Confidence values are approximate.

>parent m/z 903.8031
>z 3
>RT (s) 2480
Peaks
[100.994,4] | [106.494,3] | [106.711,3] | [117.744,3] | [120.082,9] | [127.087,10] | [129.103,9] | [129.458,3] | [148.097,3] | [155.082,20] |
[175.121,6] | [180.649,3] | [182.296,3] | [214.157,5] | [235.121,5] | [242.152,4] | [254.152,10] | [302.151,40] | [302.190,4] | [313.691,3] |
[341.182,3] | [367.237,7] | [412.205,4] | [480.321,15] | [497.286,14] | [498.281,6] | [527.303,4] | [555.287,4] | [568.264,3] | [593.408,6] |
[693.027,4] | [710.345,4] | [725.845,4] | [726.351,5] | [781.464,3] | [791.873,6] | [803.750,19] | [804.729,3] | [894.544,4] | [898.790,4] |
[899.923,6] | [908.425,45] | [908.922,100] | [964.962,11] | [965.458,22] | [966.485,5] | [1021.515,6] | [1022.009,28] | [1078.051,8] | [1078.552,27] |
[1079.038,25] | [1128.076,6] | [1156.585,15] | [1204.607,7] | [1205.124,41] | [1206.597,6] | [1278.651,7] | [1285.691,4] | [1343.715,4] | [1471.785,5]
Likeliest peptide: GPFPGVILIPHMPGWDEFSRETAR, probability 90%
Mods: none
Calculated mass: 2708.3533 Da
Error: +12.6 ppm
Matched intensity: 38%
Bond coverage: 8 of 23
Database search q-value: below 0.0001
Organism: Acididesulfobacillus acetoxydans
Measured neutral mass: 2708.387 Da
Order taken from the database: G1-P2, P4-V6, P10-M12, P13-A23
Peak assignments: imm F (120.082), a2 (127.087), b2 (155.082), y1 (175.121), int. PGV (254.152), b3 (302.151), int. PGVI (367.237), int. PGVIL (480.321), a6 (527.303), b6 (555.287), int. PGVILI (593.408), y12 2+ (725.845), y12 2+ M+1 (726.351), b8 (781.464), b9 (894.544), y15 2+ (908.425), y16 2+ (964.962), y16 2+ M+1 (965.458), y17 2+ (1021.515), y18 2+ (1078.051), y21 2+ (1204.607)

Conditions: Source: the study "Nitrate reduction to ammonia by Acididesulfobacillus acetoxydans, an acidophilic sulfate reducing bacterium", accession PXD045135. Species sampled: Acididesulfobacillus acetoxydans. The sample: strain: DSM 29876; material: cells; medium: anoxic basal medium with glycerol and yeast extract; time: mid-exponential phase; treatment: nitrate as electron acceptor (20 mM nitrate). The peptides result from digestion with trypsin. Instrument: Orbitrap Exploris 480 (fragmentation by HCD).